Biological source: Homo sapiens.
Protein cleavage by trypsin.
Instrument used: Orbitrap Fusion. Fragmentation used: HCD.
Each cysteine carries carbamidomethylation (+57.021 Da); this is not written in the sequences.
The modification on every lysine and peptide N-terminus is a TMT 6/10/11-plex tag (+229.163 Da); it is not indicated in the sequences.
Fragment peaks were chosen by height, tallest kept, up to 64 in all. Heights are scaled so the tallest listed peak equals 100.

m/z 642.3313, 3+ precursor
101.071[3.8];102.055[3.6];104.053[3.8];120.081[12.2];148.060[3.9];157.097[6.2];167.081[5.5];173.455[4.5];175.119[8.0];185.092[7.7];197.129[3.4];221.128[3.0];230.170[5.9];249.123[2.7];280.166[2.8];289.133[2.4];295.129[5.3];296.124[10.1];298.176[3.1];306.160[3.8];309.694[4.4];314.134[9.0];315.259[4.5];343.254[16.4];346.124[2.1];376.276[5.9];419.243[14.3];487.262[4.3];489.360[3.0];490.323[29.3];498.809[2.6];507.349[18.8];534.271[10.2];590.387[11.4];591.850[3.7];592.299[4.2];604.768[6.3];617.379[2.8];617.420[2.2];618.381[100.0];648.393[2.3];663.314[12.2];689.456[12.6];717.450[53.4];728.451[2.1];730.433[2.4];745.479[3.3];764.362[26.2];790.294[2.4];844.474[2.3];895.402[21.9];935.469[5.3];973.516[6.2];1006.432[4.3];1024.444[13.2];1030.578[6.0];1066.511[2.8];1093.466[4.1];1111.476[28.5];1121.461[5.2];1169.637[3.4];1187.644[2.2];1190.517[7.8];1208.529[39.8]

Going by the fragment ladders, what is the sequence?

Neutral precursor mass: 1923.972 Da, from m/z 642.3313 at charge 3+.

y ions read from the C-terminal end; the starting point is water plus a proton (19.018):
y1 175.119: +156.101 = R
y2 306.160: +131.041 = M
y3 419.243: +113.083 = L/I
y4 534.271: +115.028 = D
y5 663.314: +129.043 = E
y6 764.362: +101.048 = T
y7 895.402: +131.040 = M
y8 1024.444: +129.042 = E
y9 1111.476: +87.032 = S
y10 1208.529: +97.053 = P
Delta mass, final y ion to intact peptide (MH+): 716.45 = residues not identified by this step

Reading the b ions from the N-terminus, with a proton (1.007) as the start:
b1 343.254: +342.247 = L/I with the terminal +229.16
b2 490.323: +147.069 = F
b3 618.381: +128.058 = Q
b4 717.450: +99.069 = V
b(n) 1030.578: +313.128 = residues not identified by this step

IFQVPSEMTEDIMR is the matched peptide, and its calculated mass is 1923.964 Da. Telling L from I takes more than these masses.

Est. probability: 99%
Fragment ions:
- 101.07: Q immonium
- 102.06: E immonium
- 104.05: M immonium
- 120.08: F immonium
- 157.10: internal PS-CO
- 167.08: internal PS-H2O
- 175.12: y1
- 185.09: internal PS
- 197.13: internal VP
- 230.17: cleaved tag
- 289.13: y2-NH3
- 296.12: internal PSE-H2O
- 306.16: y2
- 314.13: internal PSE
- 315.26: a1
- 343.25: b1
- 346.12: internal TED
- 419.24: y3
- 490.32: b2
- 534.27: y4
- 590.39: a3
- 604.77: y10++
- 618.38: b3
- 663.31: y5
- 689.46: a4
- 717.45: b4
- 764.36: y6
- 895.40: y7
- 1006.43: y8-H2O
- 1024.44: y8
- 1030.58: b7
- 1093.47: y9-H2O
- 1111.48: y9
- 1190.52: y10-H2O
- 1208.53: y10